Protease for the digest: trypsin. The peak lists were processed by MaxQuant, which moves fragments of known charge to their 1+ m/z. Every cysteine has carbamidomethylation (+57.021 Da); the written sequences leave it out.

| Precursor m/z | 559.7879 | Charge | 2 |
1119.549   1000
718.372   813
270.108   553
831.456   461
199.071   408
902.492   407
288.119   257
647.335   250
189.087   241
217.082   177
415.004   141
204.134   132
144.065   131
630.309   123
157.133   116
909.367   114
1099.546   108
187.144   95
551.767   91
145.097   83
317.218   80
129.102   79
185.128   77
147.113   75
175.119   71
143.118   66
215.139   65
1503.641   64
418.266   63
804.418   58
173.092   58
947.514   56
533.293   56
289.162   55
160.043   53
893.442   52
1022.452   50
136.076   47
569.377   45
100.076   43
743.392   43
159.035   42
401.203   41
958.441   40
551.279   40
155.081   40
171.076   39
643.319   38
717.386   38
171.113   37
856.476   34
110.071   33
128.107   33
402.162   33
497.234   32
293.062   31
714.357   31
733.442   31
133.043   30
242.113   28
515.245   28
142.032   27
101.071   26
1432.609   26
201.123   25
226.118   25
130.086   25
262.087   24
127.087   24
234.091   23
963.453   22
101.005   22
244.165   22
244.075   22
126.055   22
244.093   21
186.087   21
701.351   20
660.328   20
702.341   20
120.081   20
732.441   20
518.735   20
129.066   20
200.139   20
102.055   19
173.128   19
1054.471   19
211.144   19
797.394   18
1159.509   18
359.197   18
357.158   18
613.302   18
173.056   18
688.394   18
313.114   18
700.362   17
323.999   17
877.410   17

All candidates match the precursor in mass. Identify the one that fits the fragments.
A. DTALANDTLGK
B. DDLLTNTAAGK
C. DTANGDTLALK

Choice A (DTALANDTLGK). The number of matched b and y ions is 12 for A, 2 for B and 6 for C.

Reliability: secure, 99%
Annotation: {"129.102": "y1-H2O", "130.086": "y1-NH3", "143.118": "int. LG-CO", "145.097": "int. TA-CO", "147.113": "y1", "155.081": "int. TA-H2O", "157.133": "int. AL-CO", "171.113": "int. LG", "173.092": "int. TA", "185.128": "int. AL", "186.087": "int. AN", "187.144": "int. TL-CO", "189.087": "a2", "199.071": "b2-H2O", "204.134": "y2", "215.139": "int. TL", "217.082": "b2", "270.108": "b3-H2O", "288.119": "b3", "317.218": "y3", "401.203": "b4", "402.162": "int. ANDT", "418.266": "y4", "533.293": "y5", "551.279": "precursor-NH3++", "630.309": "y6-NH3", "647.335": "y6", "700.362": "y7-H2O", "701.351": "y7-NH3", "718.372": "y7", "831.456": "y8", "902.492": "y9"}